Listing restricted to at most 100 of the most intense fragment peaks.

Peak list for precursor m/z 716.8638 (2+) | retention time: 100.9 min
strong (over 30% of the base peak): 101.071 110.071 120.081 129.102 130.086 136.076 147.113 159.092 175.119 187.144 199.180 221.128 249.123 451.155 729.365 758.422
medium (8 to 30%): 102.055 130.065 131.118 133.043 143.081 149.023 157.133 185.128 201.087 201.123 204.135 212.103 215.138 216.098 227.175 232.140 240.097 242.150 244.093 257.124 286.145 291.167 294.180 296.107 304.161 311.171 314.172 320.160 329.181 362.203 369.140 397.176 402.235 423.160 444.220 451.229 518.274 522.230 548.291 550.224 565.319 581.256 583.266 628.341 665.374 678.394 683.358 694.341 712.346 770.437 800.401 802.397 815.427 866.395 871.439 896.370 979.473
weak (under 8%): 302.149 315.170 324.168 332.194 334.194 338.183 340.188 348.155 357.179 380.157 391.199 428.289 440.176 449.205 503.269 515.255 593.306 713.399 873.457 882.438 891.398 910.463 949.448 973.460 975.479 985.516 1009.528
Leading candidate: TFAELAAPNGQWK
How sure: 0.99
Modifications: none
Calculated mass: 1431.7147 Da
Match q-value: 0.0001
From protein: Cytochrome-c oxidase (G4VS06)
Protein's organism: Schistosoma mansoni
Neutral mass: 1431.713 Da
Peak assignments: 101.071 = immonium Q, 102.055 = immonium E, 120.081 = immonium F, 129.102 = y1-H2O, 130.086 = y1-NH3, 147.113 = y1, 159.092 = immonium W, 221.128 = a2, 249.123 = b2, 302.149 = b3-H2O, 314.172 = internal AEL, 320.160 = b3, 348.155 = internal FAE, 444.220 = y3-NH3, 449.205 = b4, 518.274 = y4, 712.346 = y6-NH3, 729.365 = y6, 800.401 = y7, 871.439 = y8

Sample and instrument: organism=Schistosoma mansoni. The peptides result from digestion with trypsin.